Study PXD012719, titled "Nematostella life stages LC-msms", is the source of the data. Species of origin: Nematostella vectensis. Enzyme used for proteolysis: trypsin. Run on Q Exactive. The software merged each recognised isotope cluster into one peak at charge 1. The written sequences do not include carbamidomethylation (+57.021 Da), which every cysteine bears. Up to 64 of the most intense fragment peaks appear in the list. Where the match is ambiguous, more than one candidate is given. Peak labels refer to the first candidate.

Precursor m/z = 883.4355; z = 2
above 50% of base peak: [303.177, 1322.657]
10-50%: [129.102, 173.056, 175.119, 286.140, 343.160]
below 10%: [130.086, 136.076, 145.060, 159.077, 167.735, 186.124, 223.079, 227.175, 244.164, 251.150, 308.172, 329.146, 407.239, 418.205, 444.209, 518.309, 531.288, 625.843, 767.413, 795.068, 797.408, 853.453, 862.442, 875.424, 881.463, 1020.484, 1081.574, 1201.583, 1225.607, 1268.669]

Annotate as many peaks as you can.
175.119: y1, 303.177: y2, 418.205: y3, 531.288: y4, 767.413: y6, 881.463: y7, 1225.607: y10, 1322.657: y11, 797.408: y14++, 173.056: b1, 286.140: b2, 343.160: b3, 444.209: b4, 145.060: a1, 159.077: GT internal

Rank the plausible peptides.
[+43.0058]-ELGTPGTWNHVIDQR [0.90]